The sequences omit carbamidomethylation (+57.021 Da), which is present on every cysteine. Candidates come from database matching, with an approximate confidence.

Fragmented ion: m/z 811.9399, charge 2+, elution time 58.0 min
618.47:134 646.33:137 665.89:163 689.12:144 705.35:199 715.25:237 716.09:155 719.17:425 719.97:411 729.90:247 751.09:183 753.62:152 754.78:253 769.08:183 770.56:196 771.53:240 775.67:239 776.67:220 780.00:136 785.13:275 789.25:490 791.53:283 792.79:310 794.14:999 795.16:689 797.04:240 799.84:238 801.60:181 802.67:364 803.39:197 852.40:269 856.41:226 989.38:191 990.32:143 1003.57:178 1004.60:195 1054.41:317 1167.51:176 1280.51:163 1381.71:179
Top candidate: KITLISDFGEISGSR (prob. 90%)
PTMs: none; Formula: C71H119N19O24; Monoisotopic mass: 1621.8675 Da; Error: -1.4 ppm; Intensity explained: 18%; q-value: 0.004; Measured neutral mass: 1621.865 Da
Peaks accounted for: 705.35 is y7 | 771.53 is b7 | 802.67 is p-H2O^2 | 852.40 is y8 | 1054.41 is y10 | 1167.51 is y11 | 1280.51 is y12 | 1381.71 is y13

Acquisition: Digestion enzyme: trypsin. Dissociation method: CID. Fragment masses are of low resolution, good to about 0.5 m/z.